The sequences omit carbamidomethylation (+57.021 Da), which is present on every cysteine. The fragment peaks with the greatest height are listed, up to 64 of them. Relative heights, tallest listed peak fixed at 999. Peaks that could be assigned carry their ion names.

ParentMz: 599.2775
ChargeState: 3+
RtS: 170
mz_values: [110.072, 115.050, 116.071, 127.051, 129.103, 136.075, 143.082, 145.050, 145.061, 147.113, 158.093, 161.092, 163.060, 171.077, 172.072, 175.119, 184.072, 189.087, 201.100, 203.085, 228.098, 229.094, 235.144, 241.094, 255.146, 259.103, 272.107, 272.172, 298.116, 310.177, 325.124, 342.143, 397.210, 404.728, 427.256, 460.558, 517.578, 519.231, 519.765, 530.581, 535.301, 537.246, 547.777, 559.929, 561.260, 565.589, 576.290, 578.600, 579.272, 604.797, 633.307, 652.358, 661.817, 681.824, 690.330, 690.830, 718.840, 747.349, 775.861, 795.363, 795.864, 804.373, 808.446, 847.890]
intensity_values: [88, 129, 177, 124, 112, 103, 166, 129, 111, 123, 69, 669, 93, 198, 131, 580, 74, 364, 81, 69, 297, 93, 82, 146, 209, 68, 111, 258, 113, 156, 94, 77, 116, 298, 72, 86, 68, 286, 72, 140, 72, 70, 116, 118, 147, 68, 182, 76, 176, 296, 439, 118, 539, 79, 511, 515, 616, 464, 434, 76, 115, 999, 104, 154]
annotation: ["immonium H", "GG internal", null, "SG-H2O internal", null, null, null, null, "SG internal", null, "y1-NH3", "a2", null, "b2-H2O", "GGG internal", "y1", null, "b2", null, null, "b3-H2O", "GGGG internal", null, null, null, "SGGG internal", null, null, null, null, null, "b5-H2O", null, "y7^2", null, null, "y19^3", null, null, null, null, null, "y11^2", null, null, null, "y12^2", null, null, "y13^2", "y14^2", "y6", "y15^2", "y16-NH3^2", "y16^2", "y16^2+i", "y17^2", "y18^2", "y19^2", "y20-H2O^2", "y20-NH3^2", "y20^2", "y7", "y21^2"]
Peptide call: TSGGGGGGGGGGGGDRPVSGHR (prob. 0.99)
PTMs: none
Elemental formula: C68H110N30O28
Calculated mass: 1794.8106 Da
Backbone bonds with an ion: 14 of 21
Protein: Uncharacterized protein (CHLRE_05g243801v5, A0A2K3DSB2)
Location: 1124-1145
Order taken from the database: G12-D15, P17-H21

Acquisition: organism=Chlamydomonas reinhardtii. Sample conditions: strain: 21gr (CC-1690, mt+); genotype: wild type; material: cilia. Protein digestion was performed with trypsin. The instrument was Q Exactive HF, and the fragmentation method was HCD.